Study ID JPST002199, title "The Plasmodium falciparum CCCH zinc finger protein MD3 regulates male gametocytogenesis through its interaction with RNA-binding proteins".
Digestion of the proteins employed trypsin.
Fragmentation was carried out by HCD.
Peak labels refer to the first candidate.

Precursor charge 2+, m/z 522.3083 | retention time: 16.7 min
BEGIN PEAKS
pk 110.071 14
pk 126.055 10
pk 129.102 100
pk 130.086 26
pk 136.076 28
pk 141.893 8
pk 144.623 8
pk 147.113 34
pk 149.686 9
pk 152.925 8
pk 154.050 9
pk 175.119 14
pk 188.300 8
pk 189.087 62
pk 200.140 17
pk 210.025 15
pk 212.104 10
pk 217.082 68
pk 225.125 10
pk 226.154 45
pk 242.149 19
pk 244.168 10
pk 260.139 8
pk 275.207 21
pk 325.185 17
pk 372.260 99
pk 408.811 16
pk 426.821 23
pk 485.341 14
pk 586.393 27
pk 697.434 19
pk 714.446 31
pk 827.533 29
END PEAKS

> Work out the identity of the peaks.
mz,ion
129.102,y1-18
130.086,y1-17
147.113,y1
189.087,a2
217.082,b2
226.154,internal PK
242.149,internal IQ
275.207,y2
372.260,y3
485.341,y4
586.393,y5
714.446,y6
827.533,y7

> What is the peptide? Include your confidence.
SEIQTIPKK (confident)

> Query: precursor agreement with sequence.
Theoretical m/z 522.3084; mass error -0.2 ppm.